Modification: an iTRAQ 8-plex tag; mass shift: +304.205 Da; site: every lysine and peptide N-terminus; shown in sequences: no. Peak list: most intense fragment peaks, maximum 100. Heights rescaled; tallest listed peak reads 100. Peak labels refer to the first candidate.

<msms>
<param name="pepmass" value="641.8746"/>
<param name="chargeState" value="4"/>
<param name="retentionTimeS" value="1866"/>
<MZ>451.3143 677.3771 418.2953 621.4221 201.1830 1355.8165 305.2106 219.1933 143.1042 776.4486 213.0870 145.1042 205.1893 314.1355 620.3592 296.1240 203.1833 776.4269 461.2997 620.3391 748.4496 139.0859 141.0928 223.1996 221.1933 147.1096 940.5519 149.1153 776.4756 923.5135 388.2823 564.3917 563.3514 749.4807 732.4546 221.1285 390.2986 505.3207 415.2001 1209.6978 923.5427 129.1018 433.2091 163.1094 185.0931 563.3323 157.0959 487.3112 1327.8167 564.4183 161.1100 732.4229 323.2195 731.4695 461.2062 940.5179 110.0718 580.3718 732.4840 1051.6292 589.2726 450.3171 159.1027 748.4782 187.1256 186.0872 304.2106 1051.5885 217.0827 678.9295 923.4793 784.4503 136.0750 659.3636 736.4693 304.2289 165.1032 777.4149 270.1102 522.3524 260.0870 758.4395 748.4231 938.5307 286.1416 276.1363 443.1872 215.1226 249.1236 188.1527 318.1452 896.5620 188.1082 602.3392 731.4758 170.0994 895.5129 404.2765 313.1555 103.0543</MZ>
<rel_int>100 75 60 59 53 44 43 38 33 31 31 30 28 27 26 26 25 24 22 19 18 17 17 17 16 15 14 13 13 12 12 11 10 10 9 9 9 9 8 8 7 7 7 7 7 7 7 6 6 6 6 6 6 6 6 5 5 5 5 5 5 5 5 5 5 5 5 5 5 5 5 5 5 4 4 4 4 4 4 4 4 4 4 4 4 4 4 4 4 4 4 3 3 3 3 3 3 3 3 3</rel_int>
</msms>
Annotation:
| m/z | ion |
|---|---|
| 451.31 | y1 |
| 564.39 | y2 |
| 621.42 | y3 |
| 749.48 | y4 |
| 896.56 | y5 |
| 1209.70 | y8 |
| 418.30 | b1 |
| 505.32 | b2 |
| 620.36 | b3 |
| 677.38 | b4 |
| 776.45 | b5 |
| 923.51 | b6 |
| 1355.82 | b7 |
| 784.45 | b9++ |
| 731.47 | y4-H2O |
| 732.45 | y4-NH3 |
| 487.31 | b2-H2O |
| 602.34 | b3-H2O |
| 659.36 | b4-H2O |
| 758.44 | b5-H2O |
| 390.30 | a1 |
| 748.45 | a5 |
| 895.51 | a6 |
| 1327.82 | a7 |
| 260.09 | internal SDG |
| 296.12 | internal PDT-H2O |
| 314.14 | internal PDT |
| 461.21 | internal PDTF |
| 736.47 | internal GVFK |
| 305.21 | tag ion |
Putative peptide: LSDGVFKPDTFQGLK, probability 99%
Calculated monoisotopic mass: 2563.4778 Da; Error: -3.3 ppm; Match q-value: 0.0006; From protein: LRRNT domain-containing protein (PRELP, A0ABI7XYS0); Position in protein: 204-218; Measured neutral mass: 2563.469 Da; Stretches of unproven order: P8-D9

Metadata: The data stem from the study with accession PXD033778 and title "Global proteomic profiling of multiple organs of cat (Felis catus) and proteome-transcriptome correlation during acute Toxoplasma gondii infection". The sample analysed here came from Felis catus. Cats were orally infected with Toxoplasma gondii PRU cysts or given PBS, and six organs were harvested on day 7 post-infection. iTRAQ 8-plex proteomics compared infected and control cats in each organ. Recorded for this sample: time: 7 days post-infection. Digestion of the proteins employed trypsin. Which instrument? TripleTOF 5600.